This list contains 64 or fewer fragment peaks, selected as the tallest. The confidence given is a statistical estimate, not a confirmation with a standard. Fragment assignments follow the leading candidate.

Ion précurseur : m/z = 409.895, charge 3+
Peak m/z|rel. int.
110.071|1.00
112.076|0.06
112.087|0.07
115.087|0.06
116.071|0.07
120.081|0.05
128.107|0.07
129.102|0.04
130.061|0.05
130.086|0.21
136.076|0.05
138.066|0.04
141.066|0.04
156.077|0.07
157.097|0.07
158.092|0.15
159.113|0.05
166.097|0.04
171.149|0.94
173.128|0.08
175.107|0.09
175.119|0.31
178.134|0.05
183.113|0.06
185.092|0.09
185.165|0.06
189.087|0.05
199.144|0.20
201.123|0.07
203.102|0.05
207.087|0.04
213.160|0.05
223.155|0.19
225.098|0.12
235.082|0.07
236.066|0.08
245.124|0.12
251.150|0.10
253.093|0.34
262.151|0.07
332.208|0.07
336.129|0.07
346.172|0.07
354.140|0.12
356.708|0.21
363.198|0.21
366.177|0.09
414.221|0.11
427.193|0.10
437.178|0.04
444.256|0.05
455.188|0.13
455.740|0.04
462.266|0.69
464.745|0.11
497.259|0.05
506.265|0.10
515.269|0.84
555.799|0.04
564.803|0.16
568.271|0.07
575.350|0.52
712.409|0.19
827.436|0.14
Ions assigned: 110.071 -> immonium H; 112.087 -> immonium R-NH3; 158.092 -> y1-NH3; 171.149 -> a2; 173.128 -> int(VT-CO); 175.107 -> int(TT-CO); 175.119 -> y1; 183.113 -> int(VT-H2O); 185.092 -> int(TT-H2O); 185.165 -> int(IV-CO); 189.087 -> int(TS); 199.144 -> b2; 201.123 -> int(VT); 203.102 -> int(TT); 213.160 -> int(IV); 223.155 -> int(HI-CO); 225.098 -> int(DH-CO); 245.124 -> y2-NH3; 251.150 -> int(HI); 253.093 -> int(DH); 262.151 -> y2; 336.129 -> int(TDH-H2O); 346.172 -> y3-NH3; 354.140 -> int(TDH); 356.708 -> y6^2; 363.198 -> y3; 366.177 -> int(DHI); 414.221 -> y7^2; 444.256 -> y4-H2O; 455.188 -> int(TTDH); 455.740 -> y8-H2O^2; 462.266 -> y4; 464.745 -> y8^2; 506.265 -> y9-H2O^2; 515.269 -> y9^2; 555.799 -> y10-H2O^2; 564.803 -> y10^2; 575.350 -> y5; 712.409 -> y6; 827.436 -> y7
Candidate peptides: {"VVTTDHIVTSR": 0.99}
Calculated mass: 1226.6619 Da | Backbone bonds with an ion: 10 of 10 | Protein: D-lactate dehydratase (Bm1804, A0A0H5S602) | Organism: Brugia malayi

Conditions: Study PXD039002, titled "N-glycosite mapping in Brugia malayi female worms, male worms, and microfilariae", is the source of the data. This one is from Brugia malayi. Sample details: material: microfilariae; time: microfilariae; treatment: PNGase F deglycosylation in 18O water; extract: total tryptic peptides (no enrichment). The protease here was trypsin. Fragment spectra were generated by HCD and measured on Q Exactive.